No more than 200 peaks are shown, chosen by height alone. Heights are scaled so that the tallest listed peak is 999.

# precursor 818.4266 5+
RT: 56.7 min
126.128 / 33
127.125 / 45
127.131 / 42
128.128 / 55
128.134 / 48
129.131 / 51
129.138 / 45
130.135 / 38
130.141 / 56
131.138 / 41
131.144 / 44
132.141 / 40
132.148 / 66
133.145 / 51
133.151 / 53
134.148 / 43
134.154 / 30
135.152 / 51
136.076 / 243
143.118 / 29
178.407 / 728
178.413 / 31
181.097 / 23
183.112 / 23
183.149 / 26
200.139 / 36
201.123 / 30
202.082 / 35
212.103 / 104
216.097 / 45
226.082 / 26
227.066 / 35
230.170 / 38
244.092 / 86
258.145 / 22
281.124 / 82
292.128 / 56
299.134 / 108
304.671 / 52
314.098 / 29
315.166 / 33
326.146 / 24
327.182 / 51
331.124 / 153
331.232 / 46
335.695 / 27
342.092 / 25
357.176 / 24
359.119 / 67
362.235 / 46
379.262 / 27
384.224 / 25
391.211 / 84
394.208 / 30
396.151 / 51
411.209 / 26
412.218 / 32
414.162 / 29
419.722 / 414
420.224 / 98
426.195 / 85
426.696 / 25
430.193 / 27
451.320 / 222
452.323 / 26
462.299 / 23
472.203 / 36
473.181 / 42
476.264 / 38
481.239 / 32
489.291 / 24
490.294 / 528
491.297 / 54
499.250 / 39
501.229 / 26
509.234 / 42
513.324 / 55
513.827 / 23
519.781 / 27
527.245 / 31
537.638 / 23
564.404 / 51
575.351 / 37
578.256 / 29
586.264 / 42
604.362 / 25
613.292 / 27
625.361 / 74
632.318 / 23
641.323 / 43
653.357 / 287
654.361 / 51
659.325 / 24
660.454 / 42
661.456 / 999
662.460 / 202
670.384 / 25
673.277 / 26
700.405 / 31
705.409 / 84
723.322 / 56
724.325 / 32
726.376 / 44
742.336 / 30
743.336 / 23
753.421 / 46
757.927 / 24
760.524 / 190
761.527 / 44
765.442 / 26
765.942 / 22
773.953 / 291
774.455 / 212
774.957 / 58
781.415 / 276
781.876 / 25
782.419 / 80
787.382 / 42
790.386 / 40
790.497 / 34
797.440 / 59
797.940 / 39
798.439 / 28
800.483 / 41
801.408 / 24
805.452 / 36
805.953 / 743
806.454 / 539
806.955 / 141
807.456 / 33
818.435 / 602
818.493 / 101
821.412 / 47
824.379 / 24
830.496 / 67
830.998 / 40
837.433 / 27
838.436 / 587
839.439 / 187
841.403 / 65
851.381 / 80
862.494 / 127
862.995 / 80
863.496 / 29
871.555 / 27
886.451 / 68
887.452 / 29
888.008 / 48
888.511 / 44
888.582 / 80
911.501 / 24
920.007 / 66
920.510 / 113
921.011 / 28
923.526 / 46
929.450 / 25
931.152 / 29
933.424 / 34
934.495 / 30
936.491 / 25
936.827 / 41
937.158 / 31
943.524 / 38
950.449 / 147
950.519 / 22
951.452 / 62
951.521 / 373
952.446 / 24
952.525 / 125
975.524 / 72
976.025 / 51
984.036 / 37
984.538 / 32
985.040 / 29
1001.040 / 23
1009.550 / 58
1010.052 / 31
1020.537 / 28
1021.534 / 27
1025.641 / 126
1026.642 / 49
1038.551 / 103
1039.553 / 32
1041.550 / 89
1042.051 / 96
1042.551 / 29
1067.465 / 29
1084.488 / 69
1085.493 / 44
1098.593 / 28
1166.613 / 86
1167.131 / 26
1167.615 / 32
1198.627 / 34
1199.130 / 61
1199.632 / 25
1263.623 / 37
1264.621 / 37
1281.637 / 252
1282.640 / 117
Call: (tmtpro)-GQYQGLSQDPNSLSNLDQDLPNNM(ox)IHQVPIK(tmtpro)
How sure: 0.99
Formula: C164[13C]14H285N45[15N]4O58S; Calculated monoisotopic mass: 4087.0930 Da; Mass error: +0.9 ppm; Matched intensity: 72%; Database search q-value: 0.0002; Measured neutral mass: 4087.097 Da; Stretches of unproven order: P10-L13, S14-L16, P21-N22, N23-I25
Fragment ions: 126.128: tag reporter, 127.125: tag reporter, 127.131: tag reporter, 128.128: tag reporter, 128.134: tag reporter, 129.131: tag reporter, 129.138: tag reporter, 130.135: tag reporter, 130.141: tag reporter, 131.138: tag reporter, 131.144: tag reporter, 132.141: tag reporter, 132.148: tag reporter, 133.145: tag reporter, 133.151: tag reporter, 134.148: tag reporter, 134.154: tag reporter, 135.152: tag reporter, 136.076: imm. Y, 183.112: internal-LS-H2O, 201.123: internal-LS, 202.082: internal-NS, 212.103: internal-PN, 216.097: internal-SQ, 244.092: internal-QD, 258.145: internal-GLS, 281.124: internal-PNS-H2O, 292.128: internal-QY, 299.134: internal-PNS, 315.166: internal-NSL, 326.146: internal-PNN, 331.124: internal-SQD, 331.232: y_3++, 357.176: internal-LDQ, 359.119: internal-DQD, 362.235: b_1, 412.218: internal-PNSL, 414.162: internal-DPNS, 430.193: internal-SNLD, 451.320: y_1, 452.323: y_1 isotope, 462.299: a_2, 472.203: internal-LDQD, 473.181: internal-PNNM(ox), 490.294: b_2, 491.297: b_2 isotope, 499.250: internal-PNSLS, 513.324: y_6++, 513.827: y_6++ isotope, 537.638: y_11+++, 564.404: y_2, 586.264: internal-PNNM(ox)I, 613.292: internal-PNSLSN, 625.361: a_3, 653.357: b_3, 654.361: b_3 isotope, 661.456: y_3, 662.460: y_3 isotope, 700.405: y_9++, 723.322: internal-PNNM(ox)IH, 724.325: internal-PNNM(ox)IH isotope, 753.421: a_4, 760.524: y_4, 761.527: y_4 isotope, 773.953: y_11-CH4SO++, 774.455: y_11-CH4SO++ isotope, 774.957: y_11-CH4SO++ 2nd isotope, 781.415: b_4, 782.419: b_4 isotope, 797.440: y_11-NH3++, 797.940: y_11-NH3++ isotope, 798.439: y_11-NH3++ 2nd isotope, 805.953: y_11++, 806.454: y_11++ isotope, 806.955: y_11++ 2nd isotope, 807.456: y_11++ 3rd isotope, 821.412: b_5-NH3, 830.496: y_12-CH4SO++, 830.998: y_12-CH4SO++ isotope, 838.436: b_5, 839.439: b_5 isotope, 862.494: y_12++, 862.995: y_12++ isotope, 863.496: y_12++ 2nd isotope, 871.555: y_5-NH3, 888.008: y_13-CH4SO++, 888.511: y_13-CH4SO++ isotope, 888.582: y_5, 911.501: y_13-NH3++, 920.007: y_13++, 920.510: y_13++ isotope, 921.011: y_13++ 2nd isotope, 923.526: a_6, 934.495: b_6-NH3, 936.491: y_22+++, 936.827: y_22+++ isotope, 937.158: y_22+++ 2nd isotope, 951.521: b_6, 952.525: b_6 isotope, 975.524: y_14-NH3++, 976.025: y_14-NH3++ isotope, 984.036: y_14++, 984.538: y_14++ isotope, 985.040: y_14++ 2nd isotope, 1009.550: y_15-CH4SO++, 1010.052: y_15-CH4SO++ isotope, 1020.537: b_7-H2O, 1021.534: b_7-H2O isotope, 1025.641: y_6, 1026.642: y_6 isotope, 1038.551: b_7, 1039.553: b_7 isotope, 1041.550: y_15++, 1042.051: y_15++ isotope, 1042.551: y_15++ 2nd isotope, 1166.613: b_8, 1167.615: b_8 isotope, 1198.627: y_18++, 1199.130: y_18++ isotope, 1199.632: y_18++ 2nd isotope, 1263.623: b_9-H2O, 1264.621: b_9-H2O isotope, 1281.637: b_9, 1282.640: b_9 isotope

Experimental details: In terms of species, the sample is from Homo sapiens. Proteins were cut into peptides with trypsin. Fragmentation was carried out by HCD, with Orbitrap Fusion Lumos as the instrument.